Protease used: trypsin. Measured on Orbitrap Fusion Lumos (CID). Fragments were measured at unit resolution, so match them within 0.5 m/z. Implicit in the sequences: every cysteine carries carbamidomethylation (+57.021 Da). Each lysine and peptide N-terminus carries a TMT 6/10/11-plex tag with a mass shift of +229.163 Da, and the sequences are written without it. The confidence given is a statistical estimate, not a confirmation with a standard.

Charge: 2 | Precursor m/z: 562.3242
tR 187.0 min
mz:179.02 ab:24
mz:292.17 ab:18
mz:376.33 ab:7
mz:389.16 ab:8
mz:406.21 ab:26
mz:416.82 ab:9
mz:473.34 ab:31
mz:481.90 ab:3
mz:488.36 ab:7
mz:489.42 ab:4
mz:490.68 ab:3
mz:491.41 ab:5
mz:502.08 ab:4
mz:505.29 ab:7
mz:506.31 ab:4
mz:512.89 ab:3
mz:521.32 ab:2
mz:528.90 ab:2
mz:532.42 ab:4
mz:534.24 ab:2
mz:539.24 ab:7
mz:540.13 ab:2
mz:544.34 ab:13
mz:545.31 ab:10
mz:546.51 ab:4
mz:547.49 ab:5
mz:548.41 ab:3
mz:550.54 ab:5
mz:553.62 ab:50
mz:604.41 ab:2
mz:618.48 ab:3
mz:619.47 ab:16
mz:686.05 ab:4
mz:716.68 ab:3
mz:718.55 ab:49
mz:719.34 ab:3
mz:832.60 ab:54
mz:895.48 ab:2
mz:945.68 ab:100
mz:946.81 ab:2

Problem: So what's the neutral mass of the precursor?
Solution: A neutral mass of 1122.634 Da follows from (m/z − 1.00728) × 2.

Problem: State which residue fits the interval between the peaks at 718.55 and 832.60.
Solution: A difference of 114.05 is observed; it matches asparagine (N), residue mass 114.04.

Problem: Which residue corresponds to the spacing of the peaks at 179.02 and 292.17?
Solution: Measured gap 113.15 versus residue mass 113.08: a match to leucine or isoleucine (L/I).

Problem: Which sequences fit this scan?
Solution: LYLVNLC (very strong, 99%)

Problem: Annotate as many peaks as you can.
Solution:
179.02 → y1
292.17 → y2
406.21 → y3
505.29 → y4
618.48 → y5
619.47 → b3
718.55 → b4
832.60 → b5
945.68 → b6
389.16 → y3-NH3
553.62 → prec-H2O^2+
946.81 → b6 isotope

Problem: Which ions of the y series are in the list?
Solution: y1, y2, y3, y4 and y5.

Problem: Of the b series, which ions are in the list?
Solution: b3, b4, b5 and b6.

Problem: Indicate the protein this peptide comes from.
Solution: E3 ubiquitin-protein ligase RNF213 (RNF213, Q63HN8), residues 674 to 680.

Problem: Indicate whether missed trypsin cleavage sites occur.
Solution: No, none.